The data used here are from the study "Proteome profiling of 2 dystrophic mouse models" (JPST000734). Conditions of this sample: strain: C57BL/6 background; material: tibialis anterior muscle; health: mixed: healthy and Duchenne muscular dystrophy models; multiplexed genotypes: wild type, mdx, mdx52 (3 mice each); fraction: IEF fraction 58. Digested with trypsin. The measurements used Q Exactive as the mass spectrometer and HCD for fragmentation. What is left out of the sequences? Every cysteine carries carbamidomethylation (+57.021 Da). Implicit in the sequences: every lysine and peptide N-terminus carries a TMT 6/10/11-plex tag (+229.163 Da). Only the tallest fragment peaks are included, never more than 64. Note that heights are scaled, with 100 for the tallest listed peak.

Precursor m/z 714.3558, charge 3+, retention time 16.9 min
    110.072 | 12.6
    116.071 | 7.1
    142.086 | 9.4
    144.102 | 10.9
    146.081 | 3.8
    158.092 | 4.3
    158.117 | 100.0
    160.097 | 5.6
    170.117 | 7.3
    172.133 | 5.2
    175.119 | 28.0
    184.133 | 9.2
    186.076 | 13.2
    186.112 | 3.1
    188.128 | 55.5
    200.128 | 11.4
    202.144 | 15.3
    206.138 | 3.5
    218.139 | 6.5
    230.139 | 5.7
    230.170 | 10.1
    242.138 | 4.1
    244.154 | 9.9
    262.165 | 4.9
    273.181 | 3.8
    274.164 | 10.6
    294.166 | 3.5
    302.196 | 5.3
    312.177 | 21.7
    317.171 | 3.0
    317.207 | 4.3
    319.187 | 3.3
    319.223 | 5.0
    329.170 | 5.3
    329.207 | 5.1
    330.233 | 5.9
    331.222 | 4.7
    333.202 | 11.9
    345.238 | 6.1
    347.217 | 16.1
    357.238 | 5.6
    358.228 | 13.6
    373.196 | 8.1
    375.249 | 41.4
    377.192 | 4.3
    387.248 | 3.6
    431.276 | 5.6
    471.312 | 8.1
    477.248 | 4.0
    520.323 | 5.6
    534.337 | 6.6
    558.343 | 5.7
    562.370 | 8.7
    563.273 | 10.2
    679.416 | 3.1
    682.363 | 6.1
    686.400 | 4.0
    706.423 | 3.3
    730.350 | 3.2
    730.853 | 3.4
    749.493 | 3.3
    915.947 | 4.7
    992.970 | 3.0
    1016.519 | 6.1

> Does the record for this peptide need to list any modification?
Negative.

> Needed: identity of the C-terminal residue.
Arginine, symbol R.

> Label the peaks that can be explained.
175.119 [y1 +R], 312.177 [y2 +H], 682.363 [y5 +LQE], 477.248 [y7^2 +RD], 563.273 [y9^2 +GD], 358.228 [b1 +Q], 471.312 [b2 +L], 558.343 [b3 +S], 686.400 [b4 +Q], 1016.519 [b7 +QSD], 730.350 [b11^2], 158.092 [y1-NH3], 294.166 [y2-H2O], 330.233 [a1], 110.072 [H immonium], 230.170 [whole tag], 730.853 [b11^2+i]

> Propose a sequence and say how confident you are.
QLSQQSDGDRDLQEHR (0.99)

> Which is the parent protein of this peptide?
Exocyst complex component 8 (Exoc8, Q6PGF7), residues 26 to 41.

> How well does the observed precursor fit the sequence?
Taking 714.3559 as the calculated m/z, the error equals -0.2 ppm.

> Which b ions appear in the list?
b1, b2, b3, b4, b7 and b11.

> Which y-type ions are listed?
y1, y2, y5, y7 and y9.